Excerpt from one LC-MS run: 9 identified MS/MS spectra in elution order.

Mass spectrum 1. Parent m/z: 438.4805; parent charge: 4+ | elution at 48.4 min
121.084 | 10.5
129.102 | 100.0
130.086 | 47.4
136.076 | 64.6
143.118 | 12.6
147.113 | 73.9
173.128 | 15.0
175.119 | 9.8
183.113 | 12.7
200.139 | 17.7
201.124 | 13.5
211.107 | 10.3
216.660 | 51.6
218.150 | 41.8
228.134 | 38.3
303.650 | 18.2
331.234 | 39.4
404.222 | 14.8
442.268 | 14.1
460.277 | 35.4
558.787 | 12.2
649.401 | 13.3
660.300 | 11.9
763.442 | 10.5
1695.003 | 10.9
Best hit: INEKKPDDGFFELAK
Probability: 0.90
Calculated mass: 1749.8938 Da | Mass error: -0.5 ppm | Backbone bonds with an ion: 5 of 14
Ions assigned: 147.113 [y1], 218.150 [y2], 331.234 [y3], 460.277 [y4], 228.134 [b2], 129.102 [y1-H2O], 130.086 [y1-NH3], 201.124 [y2-NH3], 442.268 [y4-H2O], 211.107 [b2-NH3], 404.222 [b7-H2O^2], 200.139 [a2]

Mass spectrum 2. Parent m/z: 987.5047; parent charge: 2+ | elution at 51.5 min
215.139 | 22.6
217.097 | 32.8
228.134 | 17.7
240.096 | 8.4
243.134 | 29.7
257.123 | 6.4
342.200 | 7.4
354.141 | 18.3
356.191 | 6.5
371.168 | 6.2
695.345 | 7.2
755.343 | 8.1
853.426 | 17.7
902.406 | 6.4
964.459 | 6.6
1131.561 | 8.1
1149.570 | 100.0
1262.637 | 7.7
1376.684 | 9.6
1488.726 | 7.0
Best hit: EIVQQNLPAQGTYHFTK
Probability: 0.90
Calculated mass: 1973.0007 Da | Mass error: -3.0 ppm | Backbone bonds with an ion: 7 of 16
Ions assigned: 695.345 [y5], 853.426 [y7], 1149.570 [y10], 1262.637 [y11], 1376.684 [y12], 243.134 [b2], 342.200 [b3], 964.459 [y8-NH3], 1131.561 [y10-H2O], 215.139 [a2], 228.134 [VQ internal], 257.123 [QQ internal], 356.191 [VQQ internal]

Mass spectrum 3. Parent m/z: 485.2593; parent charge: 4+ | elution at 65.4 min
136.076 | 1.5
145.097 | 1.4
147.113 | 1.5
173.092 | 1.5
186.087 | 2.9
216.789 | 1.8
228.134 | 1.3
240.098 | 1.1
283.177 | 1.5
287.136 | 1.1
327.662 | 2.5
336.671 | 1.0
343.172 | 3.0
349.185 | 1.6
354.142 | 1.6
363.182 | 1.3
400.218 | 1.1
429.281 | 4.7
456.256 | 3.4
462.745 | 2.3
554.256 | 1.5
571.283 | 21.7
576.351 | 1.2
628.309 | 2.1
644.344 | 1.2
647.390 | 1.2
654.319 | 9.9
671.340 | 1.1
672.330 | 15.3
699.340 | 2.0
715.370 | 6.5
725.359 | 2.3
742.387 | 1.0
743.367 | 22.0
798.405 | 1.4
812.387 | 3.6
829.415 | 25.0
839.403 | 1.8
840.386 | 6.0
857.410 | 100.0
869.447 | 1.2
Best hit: QQDPKFEIGTFAFPGKK
Probability: 0.90
Calculated mass: 1937.0047 Da | Mass error: +1.7 ppm | Backbone bonds with an ion: 4 of 16
Ions assigned: 147.113 [y1], 429.281 [y4], 576.351 [y5], 647.390 [y6], 240.098 [b2-NH3], 354.142 [b3-H2O]

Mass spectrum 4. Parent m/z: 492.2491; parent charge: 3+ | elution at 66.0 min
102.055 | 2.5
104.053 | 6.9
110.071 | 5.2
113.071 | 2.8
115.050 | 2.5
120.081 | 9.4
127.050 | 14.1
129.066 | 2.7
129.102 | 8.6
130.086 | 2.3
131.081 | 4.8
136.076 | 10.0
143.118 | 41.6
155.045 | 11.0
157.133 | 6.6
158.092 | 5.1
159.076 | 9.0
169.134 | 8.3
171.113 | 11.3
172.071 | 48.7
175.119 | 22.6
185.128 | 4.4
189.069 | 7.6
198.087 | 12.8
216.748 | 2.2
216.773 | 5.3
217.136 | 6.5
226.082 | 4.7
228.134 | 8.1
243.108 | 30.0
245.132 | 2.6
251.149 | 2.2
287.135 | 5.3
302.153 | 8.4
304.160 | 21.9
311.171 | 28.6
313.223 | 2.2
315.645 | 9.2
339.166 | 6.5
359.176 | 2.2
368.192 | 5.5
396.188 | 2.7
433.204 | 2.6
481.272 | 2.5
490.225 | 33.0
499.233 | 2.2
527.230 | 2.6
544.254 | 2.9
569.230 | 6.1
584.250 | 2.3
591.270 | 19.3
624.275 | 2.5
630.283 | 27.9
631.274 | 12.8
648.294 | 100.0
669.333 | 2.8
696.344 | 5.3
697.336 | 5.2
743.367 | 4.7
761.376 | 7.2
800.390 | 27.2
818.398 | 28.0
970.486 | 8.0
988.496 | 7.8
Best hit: GNALMGIGIGTGEER
Probability: 0.99
Calculated mass: 1473.7246 Da | Mass error: +0.6 ppm | Backbone bonds with an ion: 12 of 14
Ions assigned: 175.119 [y1], 304.160 [y2], 433.204 [y3], 490.225 [y4], 591.270 [y5], 648.294 [y6], 761.376 [y7], 818.398 [y8], 988.496 [y10], 172.071 [b2], 243.108 [b3], 544.254 [b6], 158.092 [y1-NH3], 287.135 [y2-NH3], 630.283 [y6-H2O], 315.645 [y6-H2O^2], 743.367 [y7-H2O], 800.390 [y8-H2O], 970.486 [y10-H2O], 155.045 [b2-NH3], 226.082 [b3-NH3], 339.166 [b4-NH3], 527.230 [b6-NH3], 696.344 [b8-H2O], 697.336 [b8-NH3], 131.081 [GT-CO internal], 143.118 [GI-CO internal], 157.133 [AL-CO internal], 159.076 [GT internal], 171.113 [GI internal], 185.128 [AL internal], 189.069 [MG internal], 217.136 [LM-CO internal], 228.134 [GIG internal], 245.132 [LM internal], 302.153 [LMG internal], 359.176 [MGIG internal], 102.055 [immonium E], 104.053 [immonium M]

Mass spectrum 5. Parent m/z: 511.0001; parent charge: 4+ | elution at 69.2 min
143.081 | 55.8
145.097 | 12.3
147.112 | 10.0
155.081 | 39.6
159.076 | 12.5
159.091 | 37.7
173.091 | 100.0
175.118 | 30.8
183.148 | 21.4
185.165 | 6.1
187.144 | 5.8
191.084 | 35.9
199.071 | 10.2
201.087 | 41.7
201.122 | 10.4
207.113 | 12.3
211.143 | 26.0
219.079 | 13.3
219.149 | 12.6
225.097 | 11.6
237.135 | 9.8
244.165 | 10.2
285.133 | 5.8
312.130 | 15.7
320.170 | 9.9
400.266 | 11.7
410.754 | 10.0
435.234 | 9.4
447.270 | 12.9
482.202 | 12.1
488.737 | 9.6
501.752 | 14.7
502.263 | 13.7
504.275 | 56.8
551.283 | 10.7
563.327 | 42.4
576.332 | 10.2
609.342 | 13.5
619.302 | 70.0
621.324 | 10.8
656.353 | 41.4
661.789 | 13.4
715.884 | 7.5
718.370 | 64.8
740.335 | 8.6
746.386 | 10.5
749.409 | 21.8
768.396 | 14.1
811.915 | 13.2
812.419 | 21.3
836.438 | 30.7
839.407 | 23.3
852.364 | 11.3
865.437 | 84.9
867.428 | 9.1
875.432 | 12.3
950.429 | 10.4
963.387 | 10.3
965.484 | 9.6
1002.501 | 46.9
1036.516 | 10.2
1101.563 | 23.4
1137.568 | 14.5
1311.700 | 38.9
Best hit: AESMSSHPLVHFVDSLER
Probability: 0.99
Calculated mass: 2039.9735 Da | Mass error: -1.1 ppm | Backbone bonds with an ion: 11 of 17
Ions assigned: 175.118 [y1], 504.275 [y4], 619.302 [y5], 718.370 [y6], 865.437 [y7], 1002.501 [y8], 501.752 [y8^2], 1101.563 [y9], 551.283 [y9^2], 1311.700 [y11], 656.353 [y11^2], 768.396 [y13^2], 811.915 [y14^2], 201.087 [b2], 715.884 [y12-H2O^2], 173.091 [a2], 183.148 [PL-CO internal], 191.084 [SM-CO internal], 201.122 [SL internal], 211.143 [PL internal], 219.079 [SM internal], 225.097 [SH internal], 237.135 [VH internal], 285.133 [HF internal], 312.130 [SSH internal], 435.234 [SHPL internal], 447.270 [HPLV internal], 812.419 [y14^2 iso1]

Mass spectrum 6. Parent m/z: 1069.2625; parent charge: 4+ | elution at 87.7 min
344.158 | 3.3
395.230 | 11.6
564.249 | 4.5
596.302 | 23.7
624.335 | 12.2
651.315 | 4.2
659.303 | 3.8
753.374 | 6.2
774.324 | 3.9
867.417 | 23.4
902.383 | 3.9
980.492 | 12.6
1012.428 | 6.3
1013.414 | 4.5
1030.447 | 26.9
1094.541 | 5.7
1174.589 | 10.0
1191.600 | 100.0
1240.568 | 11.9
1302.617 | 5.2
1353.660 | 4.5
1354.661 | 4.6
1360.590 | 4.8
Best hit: AGQSTVDDQQPLIIEAADETKVNESADEQPNLNETQTFK
Probability: 0.90
Calculated mass: 4273.0146 Da | Mass error: +1.5 ppm | Backbone bonds with an ion: 14 of 38
Ions assigned: 395.230 [y3], 624.335 [y5], 753.374 [y6], 867.417 [y7], 980.492 [y8], 1094.541 [y9], 1191.600 [y10], 596.302 [y10^2], 344.158 [b4], 659.303 [b7], 774.324 [b8], 902.383 [b9], 1030.447 [b10], 1240.568 [b12], 1353.660 [b13], 1174.589 [y10-NH3], 1302.617 [y11-NH3], 651.315 [y11-H2O^2], 1012.428 [b10-H2O], 1013.414 [b10-NH3], 1354.661 [b13 iso1]

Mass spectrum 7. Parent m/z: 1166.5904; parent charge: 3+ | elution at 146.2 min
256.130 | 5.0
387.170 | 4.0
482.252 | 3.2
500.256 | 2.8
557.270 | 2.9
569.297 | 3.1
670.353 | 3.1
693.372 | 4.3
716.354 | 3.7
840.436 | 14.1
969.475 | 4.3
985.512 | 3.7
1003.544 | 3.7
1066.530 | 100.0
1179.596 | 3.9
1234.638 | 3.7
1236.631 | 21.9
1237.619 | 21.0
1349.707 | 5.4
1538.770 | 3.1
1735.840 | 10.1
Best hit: LFSGTEVLGVTEEEIGTPTGMLGIPEFGTNFVR
Probability: 0.90
Calculated mass: 3496.7436 Da | Mass error: +1.7 ppm | Backbone bonds with an ion: 8 of 32
Ions assigned: 693.372 [y6], 840.436 [y7], 969.475 [y8], 1066.530 [y9], 1179.596 [y10], 1236.631 [y11], 1349.707 [y12], 1003.544 [b10], 1538.770 [y29-NH3^2], 716.354 [b7-H2O], 256.130 [GTP internal], 387.170 [PTGM internal], 557.270 [PTGMLG internal]

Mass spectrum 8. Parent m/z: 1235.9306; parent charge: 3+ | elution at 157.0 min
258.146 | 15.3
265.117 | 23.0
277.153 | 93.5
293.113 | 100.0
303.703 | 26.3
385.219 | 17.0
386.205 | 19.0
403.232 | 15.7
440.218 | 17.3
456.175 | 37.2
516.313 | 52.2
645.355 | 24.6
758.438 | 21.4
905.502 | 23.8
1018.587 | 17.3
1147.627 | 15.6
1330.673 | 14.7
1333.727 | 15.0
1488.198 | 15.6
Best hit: YIYEYSLDQEADFLDSYEKVSELFLELQQK
Probability: 0.90
Calculated mass: 3704.7662 Da | Mass error: +1.0 ppm | Backbone bonds with an ion: 10 of 29
Ions assigned: 403.232 [y3], 516.313 [y4], 645.355 [y5], 758.438 [y6], 905.502 [y7], 1018.587 [y8], 1147.627 [y9], 1333.727 [y11], 277.153 [b2], 440.218 [b3], 258.146 [y2-NH3], 385.219 [y3-H2O], 386.205 [y3-NH3], 265.117 [YE-CO internal], 293.113 [YE internal], 456.175 [YEY internal]

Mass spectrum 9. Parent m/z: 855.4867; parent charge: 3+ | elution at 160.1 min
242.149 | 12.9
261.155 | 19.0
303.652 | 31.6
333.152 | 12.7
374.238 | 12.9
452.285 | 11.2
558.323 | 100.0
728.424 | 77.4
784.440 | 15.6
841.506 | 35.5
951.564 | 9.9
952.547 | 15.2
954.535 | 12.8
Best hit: FGQPVAALLGSIEAQIQLGLPSIGGK
Probability: 0.90
Calculated mass: 2563.4374 Da | Mass error: +0.3 ppm | Backbone bonds with an ion: 8 of 25
Ions assigned: 261.155 [y3], 374.238 [y4], 558.323 [y6], 728.424 [y8], 841.506 [y9], 333.152 [b3], 784.440 [b8], 954.535 [b10], 951.564 [y10-H2O], 952.547 [y10-NH3], 242.149 [QI internal], 452.285 [PVAAL internal]

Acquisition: The sample originates from Streptococcus mutans serotype C. Conditions of this sample: material: cytoplasmic membrane; medium: Terleckyj defined medium; genotype: srtA deletion. Digestion enzyme: trypsin. Spectrometer: Q Exactive HF.